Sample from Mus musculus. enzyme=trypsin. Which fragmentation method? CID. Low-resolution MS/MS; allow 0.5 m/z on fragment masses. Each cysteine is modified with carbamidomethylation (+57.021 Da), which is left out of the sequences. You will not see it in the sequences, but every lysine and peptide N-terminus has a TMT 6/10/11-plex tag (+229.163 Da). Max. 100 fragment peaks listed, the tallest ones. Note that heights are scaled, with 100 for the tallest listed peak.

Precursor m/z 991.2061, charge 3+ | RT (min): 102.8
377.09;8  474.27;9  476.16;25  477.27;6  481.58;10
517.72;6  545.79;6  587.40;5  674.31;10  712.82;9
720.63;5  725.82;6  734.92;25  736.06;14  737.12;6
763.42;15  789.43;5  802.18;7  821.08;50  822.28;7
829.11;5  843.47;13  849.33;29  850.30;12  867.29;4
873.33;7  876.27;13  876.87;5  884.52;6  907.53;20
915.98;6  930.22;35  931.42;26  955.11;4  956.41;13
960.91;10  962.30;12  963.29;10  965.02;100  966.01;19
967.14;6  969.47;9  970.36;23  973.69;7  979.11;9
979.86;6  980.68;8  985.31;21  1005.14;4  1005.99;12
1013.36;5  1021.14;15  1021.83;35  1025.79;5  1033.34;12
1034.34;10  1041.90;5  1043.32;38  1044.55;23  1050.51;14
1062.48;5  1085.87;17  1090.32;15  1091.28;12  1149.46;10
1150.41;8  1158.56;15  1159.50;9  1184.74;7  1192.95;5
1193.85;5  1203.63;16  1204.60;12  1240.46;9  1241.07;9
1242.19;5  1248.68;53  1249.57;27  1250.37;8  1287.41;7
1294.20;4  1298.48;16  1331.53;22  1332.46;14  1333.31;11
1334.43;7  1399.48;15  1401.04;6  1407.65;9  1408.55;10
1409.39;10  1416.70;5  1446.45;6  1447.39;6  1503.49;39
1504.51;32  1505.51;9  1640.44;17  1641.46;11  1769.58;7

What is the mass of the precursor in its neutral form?
2970.596 Da = 3 × (m/z − 1.00728).

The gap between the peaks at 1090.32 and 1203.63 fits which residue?
Peak-to-peak difference 113.31; matches leucine or isoleucine (L/I), residue mass 113.08.

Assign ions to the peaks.
377.09 b1, 474.27 y4, 476.16 b2, 477.27 b2 isotope, 674.31 y6, 734.92 b11++, 763.42 b12++, 802.18 y7, 821.08 y15++, 843.47 b13++, 849.33 b5, 850.30 b5 isotope, 873.33 y8, 907.53 b14++, 930.22 y9, 931.42 y9 isotope, 960.91 y18-H2O++, 962.30 b6, 965.02 b15++, 970.36 y18++, 985.31 precursor-H2O+++, 1021.83 b16++, 1033.34 b7, 1043.32 y10, 1085.87 b18++, 1090.32 b8, 1091.28 b8 isotope, 1149.46 b19++, 1158.56 y11, 1159.50 y11 isotope, 1192.95 b20++, 1203.63 b9, 1204.60 b9 isotope, 1248.68 y23++, 1298.48 y24++, 1331.53 b10, 1332.46 b10 isotope, 1399.48 b24++, 1446.45 y13, 1447.39 y13 isotope, 1503.49 y14, 1504.51 y14 isotope, 1640.44 y15, 1641.46 y15 isotope

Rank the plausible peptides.
1. FVPYLIAGIQHGCQDIGAQSLSVLR [99%]

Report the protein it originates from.
Inosine-5'-monophosphate dehydrogenase 1 (Impdh1, P50096), residues 456 to 480.

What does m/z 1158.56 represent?
Identity of m/z 1158.56: y11 - the last 11 residues (DIGAQSLSVLR), charge 1+.